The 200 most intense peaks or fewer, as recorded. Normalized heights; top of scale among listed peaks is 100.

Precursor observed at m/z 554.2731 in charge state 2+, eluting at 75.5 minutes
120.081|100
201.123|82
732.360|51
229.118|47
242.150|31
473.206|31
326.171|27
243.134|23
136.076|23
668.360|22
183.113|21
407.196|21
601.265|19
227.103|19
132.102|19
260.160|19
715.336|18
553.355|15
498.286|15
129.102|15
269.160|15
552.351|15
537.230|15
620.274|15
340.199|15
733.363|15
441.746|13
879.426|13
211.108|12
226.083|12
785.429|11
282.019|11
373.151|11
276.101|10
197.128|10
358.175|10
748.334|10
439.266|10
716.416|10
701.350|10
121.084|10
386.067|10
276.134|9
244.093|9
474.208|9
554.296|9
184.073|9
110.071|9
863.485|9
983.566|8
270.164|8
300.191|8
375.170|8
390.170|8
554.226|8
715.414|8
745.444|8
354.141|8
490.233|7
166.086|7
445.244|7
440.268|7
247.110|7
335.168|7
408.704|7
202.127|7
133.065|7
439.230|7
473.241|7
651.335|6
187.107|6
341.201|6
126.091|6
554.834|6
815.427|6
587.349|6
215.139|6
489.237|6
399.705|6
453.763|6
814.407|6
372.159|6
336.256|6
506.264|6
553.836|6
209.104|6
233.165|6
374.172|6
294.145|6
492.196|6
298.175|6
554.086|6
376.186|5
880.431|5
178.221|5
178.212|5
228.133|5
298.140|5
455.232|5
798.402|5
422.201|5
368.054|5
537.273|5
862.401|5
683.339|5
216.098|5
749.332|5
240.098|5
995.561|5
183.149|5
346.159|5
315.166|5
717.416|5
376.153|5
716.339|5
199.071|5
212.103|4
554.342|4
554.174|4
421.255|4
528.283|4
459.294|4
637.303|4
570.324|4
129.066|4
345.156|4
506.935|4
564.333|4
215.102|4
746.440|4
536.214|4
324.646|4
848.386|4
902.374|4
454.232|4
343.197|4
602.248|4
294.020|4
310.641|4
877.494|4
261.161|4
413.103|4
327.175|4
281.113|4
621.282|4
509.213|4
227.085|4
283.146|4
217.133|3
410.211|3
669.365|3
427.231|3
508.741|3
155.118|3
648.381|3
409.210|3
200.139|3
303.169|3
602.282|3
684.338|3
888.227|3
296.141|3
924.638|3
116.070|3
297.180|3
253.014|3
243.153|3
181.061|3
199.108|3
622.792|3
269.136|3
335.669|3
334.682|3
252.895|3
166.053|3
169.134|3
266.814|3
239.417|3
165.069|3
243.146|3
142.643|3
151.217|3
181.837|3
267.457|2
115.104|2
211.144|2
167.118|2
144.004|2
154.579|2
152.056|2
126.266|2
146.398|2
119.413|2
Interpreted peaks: 132.102 (y(1) +L), 260.160 (y(2) +Q), 407.196 (y(3) +M[Oxidation]), 506.264 (y(4) +V), 732.360 (y(6) +PE), 879.426 (y(7) +F), 229.118 (b(2) +EV), 376.186 (b(3) +F), 473.241 (b(4) +P), 602.282 (b(5) +E), 701.350 (b(6) +V), 848.386 (b(7) +M[Oxidation]), 242.150 (y(2)-H2O), 243.134 (y(2)-NH3), 343.197 (y(3)-CH4SO), 390.170 (y(3)-NH3), 489.237 (y(4)-NH3), 668.360 (y(6)-CH4SO), 715.336 (y(6)-NH3), 815.427 (y(7)-CH4SO), 862.401 (y(7)-NH3), 211.108 (b(2)-H2O), 358.175 (b(3)-H2O), 455.232 (b(4)-H2O), 683.339 (b(6)-H2O), 201.123 (a(2)), 445.244 (a(4)), 326.171 (int PEV), 374.172 (int FPE), 375.170 (int VM[Oxidation]Q), 376.153 (int EVM[Oxidation]), 473.206 (int PEVM[Oxidation]), 601.265 (int PEVM[Oxidation]Q), 120.081 (F immonium), 121.084 (F immonium iso1), 202.127 (a(2) iso1), 243.153 (y(2)-H2O iso1), 261.161 (y(2) iso1), 327.175 (int PEV iso1), 474.208 (int PEVM[Oxidation] iso1), 669.365 (y(6)-CH4SO iso1), 684.338 (b(6)-H2O iso1), 716.339 (y(6)-NH3 iso1), 733.363 (y(6) iso1), 880.431 (y(7) iso1)
Likeliest peptide: EVFPEVM[Oxidation]QL
How sure: 0.99
PTMs: oxidation on M7
Formula: C50H78N10O16S
Calculated monoisotopic mass: 1106.5318 Da
Precursor error: -0.1 ppm
Matched intensity: 44%
Source protein: PH domain leucine-rich repeat-containing protein phosphatase 1 (PHLPP1, O60346)
Organism: Homo sapiens
Precursor neutral mass: 1106.532 Da
Residues whose order the peaks leave open: E1-V2

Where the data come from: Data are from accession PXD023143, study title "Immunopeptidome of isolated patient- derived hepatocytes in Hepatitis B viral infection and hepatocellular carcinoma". Derived from Homo sapiens. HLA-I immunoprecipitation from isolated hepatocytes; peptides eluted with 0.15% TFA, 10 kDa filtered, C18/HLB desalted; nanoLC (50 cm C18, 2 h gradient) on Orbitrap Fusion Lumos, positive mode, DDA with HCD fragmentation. Experimental condition: extract: HLA-I bound peptides (immunoprecipitation). The spectra come from peptides that were not subjected to protease digestion. These are HCD spectra acquired on Orbitrap Fusion Lumos.